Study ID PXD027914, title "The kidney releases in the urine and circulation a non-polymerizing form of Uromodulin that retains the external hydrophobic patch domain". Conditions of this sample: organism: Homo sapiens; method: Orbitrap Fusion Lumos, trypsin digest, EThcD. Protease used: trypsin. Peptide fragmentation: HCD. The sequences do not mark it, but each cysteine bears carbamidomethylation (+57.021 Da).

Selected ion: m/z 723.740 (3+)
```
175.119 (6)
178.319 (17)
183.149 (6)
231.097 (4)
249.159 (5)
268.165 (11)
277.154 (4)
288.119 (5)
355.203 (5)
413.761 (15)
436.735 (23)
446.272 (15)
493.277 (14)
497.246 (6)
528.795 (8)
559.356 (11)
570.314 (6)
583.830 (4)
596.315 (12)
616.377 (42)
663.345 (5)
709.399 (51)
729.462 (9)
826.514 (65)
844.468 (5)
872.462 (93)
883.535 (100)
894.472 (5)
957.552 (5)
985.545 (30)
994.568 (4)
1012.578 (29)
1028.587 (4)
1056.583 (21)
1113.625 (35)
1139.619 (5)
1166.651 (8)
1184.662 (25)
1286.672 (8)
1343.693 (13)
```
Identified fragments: y1 at 175.119; y4 at 446.272; y5 at 559.356; y6 at 616.377; y7 at 729.462; y8 at 826.514; y8++ at 413.761; y9 at 883.535; y10 at 1012.578; y11 at 1113.625; y12 at 1184.662; b4 at 497.246; b5 at 596.315; b6 at 709.399; b6++ at 355.203; b7 at 872.462; b7++ at 436.735; b8 at 985.545; b8++ at 493.277; b9 at 1056.583; b9++ at 528.795; b11 at 1286.672; b12 at 1343.693; y10-H2O at 994.568; y12-H2O at 1166.651; y12-H2O++ at 583.830; b10-H2O at 1139.619; b10-H2O++ at 570.314; b12-H2O++ at 663.345; a7 at 844.468; a8 at 957.552; a9 at 1028.587; internal TE at 231.097; internal LY-CO at 249.159; internal GPL at 268.165; internal LY at 277.154; internal TEG at 288.119
Likeliest peptide: QRPDVLYIATEGPLGLSALR - 85%; alternatively QRPDVIYIATEGPLGLSALR - 10%
PTMs: none; Molecular formula: C97H161N27O29; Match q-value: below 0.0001; Precursor neutral mass: 2168.198 Da